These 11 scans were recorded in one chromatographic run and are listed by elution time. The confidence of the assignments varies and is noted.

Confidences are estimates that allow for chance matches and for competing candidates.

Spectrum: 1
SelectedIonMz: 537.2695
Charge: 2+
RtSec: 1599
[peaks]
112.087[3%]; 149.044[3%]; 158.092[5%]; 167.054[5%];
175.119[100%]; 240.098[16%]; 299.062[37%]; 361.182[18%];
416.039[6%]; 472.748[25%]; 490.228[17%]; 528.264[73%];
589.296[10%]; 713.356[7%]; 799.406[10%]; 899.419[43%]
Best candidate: EQARVEADR - 95%
Mods: none; Intensity explained: 87%; Organism: Pseudomonas putida
Assigned peaks:
112.087: imm. R-NH3
158.092: y1-NH3
175.119: y1
240.098: b2-H2O
361.182: y3
472.748: y8^2+
490.228: y4
528.264: precursor-H2O^2+
589.296: y5
713.356: b6
799.406: y7-NH3
899.419: b8

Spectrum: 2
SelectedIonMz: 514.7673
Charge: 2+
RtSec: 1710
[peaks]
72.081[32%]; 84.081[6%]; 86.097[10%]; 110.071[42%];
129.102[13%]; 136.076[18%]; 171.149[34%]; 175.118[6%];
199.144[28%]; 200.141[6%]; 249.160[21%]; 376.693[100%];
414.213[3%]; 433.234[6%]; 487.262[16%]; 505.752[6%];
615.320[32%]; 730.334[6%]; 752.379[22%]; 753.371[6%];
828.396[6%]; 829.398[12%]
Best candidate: YIHQQSPR - 95%
Mods: none; Intensity explained: 64%; Organism: Pseudomonas putida
Assigned peaks:
86.097: imm. L/I
110.071: imm. H
136.076: imm. Y
175.118: y1
249.160: a2
376.693: y6^2+
414.213: b3
433.234: y7^2+
487.262: y4
615.320: y5
752.379: y6

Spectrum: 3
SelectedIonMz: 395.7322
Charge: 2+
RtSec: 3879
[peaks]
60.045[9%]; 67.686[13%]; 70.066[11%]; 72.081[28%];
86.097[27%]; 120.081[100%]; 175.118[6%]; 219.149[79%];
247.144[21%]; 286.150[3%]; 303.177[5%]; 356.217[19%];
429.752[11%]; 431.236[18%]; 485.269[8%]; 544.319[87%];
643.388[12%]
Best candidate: VFIQAGR - 80%
Assigned peaks:
72.081: imm. V
86.097: imm. L/I
120.081: imm. F
175.118: y1
219.149: a2
247.144: b2
286.150: y3-NH3
303.177: y3
431.236: y4
544.319: y5

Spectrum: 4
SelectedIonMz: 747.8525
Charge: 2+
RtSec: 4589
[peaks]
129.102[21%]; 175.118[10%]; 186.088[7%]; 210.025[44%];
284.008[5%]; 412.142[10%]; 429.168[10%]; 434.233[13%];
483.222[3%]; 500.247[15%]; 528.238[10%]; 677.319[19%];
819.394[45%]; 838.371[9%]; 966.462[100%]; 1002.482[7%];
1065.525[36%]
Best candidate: no peptide assigned

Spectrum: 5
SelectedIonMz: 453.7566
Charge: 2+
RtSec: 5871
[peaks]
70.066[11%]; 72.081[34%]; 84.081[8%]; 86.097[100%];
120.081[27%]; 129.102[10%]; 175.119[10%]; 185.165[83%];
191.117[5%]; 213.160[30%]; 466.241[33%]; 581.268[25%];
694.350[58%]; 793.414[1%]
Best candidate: LVIDGYAR - 95%
Mods: none; Intensity explained: 86%; Organism: Pseudomonas putida
Assigned peaks:
72.081: imm. V
86.097: imm. L/I
175.119: y1
185.165: a2
213.160: b2
466.241: y4
581.268: y5
694.350: y6
793.414: y7

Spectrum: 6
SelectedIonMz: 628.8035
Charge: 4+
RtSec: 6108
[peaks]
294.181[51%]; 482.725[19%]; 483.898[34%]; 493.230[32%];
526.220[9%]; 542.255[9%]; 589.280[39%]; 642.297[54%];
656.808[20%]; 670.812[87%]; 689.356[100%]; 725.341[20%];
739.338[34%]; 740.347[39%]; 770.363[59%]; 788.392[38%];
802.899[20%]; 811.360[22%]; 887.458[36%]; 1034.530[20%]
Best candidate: AMRPGEQHGVNYHFVVHEEFK isolated at M+1 - 90%
Mods: none; Intensity explained: 67%
Assigned peaks:
294.181: y2
482.725: b9^2+
493.230: b13^3+
542.255: b14^3+
589.280: b11^2+
642.297: b6
670.812: b12^2+
739.338: b13^2+
770.363: b7
788.392: y6
802.899: y13^2+
887.458: y7
1034.530: y8

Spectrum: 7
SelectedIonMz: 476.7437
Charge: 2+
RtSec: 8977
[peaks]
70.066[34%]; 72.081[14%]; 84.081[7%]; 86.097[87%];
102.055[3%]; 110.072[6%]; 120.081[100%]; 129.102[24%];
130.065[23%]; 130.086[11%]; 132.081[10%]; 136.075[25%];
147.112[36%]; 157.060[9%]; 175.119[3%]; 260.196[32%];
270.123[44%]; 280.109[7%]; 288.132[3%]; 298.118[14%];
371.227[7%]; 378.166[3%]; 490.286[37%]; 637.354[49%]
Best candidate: none found

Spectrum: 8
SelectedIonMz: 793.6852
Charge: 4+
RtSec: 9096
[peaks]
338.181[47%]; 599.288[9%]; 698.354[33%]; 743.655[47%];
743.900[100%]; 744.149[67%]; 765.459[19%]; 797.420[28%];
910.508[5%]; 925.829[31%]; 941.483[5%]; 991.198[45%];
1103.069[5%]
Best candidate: no reliable match

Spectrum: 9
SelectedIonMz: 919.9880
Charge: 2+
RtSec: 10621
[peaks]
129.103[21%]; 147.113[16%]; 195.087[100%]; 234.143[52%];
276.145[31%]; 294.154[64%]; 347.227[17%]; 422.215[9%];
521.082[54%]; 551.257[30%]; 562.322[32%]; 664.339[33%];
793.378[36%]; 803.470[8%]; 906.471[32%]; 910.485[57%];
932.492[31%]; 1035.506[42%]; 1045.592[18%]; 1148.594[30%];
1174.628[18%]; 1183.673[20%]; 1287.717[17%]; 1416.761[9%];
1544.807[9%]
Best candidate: RFFGRTPLAEIAWM[Oxidation]K - 85%
Mods: oxidation on M14; Intensity explained: 17%; Organism: Pseudomonas putida
Assigned peaks:
129.103: y1-H2O
147.113: y1
551.257: y4
664.339: y5
793.378: y6

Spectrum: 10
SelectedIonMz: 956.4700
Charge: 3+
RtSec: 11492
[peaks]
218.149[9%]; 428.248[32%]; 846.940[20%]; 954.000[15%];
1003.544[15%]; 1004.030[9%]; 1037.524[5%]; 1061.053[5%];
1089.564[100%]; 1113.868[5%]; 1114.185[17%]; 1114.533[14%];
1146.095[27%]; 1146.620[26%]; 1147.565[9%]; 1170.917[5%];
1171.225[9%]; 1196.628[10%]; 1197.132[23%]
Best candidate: SSGDETIGDVTLPAYRGDIVNGIGFDAK - 90%
Mods: none; Intensity explained: 63%; Organism: Pseudomonas putida
Assigned peaks:
218.149: y2
846.940: y16^2+
954.000: y18^2+
1003.544: y19^2+
1061.053: y20^2+
1089.564: y21^2+
1146.095: y22^2+
1196.628: y23^2+
1197.132: y23^2+ isotope

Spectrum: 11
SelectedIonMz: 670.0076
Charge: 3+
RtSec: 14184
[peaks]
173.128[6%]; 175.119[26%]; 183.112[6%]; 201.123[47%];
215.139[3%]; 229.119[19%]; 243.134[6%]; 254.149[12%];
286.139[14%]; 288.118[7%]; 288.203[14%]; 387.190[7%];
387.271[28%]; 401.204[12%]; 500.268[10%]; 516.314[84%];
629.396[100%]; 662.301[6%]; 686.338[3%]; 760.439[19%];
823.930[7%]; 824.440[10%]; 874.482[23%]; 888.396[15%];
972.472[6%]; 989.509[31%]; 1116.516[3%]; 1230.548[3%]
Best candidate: not identified

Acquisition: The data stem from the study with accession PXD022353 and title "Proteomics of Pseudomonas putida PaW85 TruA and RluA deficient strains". Organism of origin: Pseudomonas putida KT2440. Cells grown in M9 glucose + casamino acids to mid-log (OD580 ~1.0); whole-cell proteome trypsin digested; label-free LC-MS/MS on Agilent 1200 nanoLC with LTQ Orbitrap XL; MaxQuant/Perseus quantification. Experimental condition: strain: PaW85 (KT2440 isogenic); material: whole cells; genotype: truA deletion; medium: M9 glucose + casamino acids; time: mid-log phase. Protease used: trypsin. MS instrument: LTQ Orbitrap XL.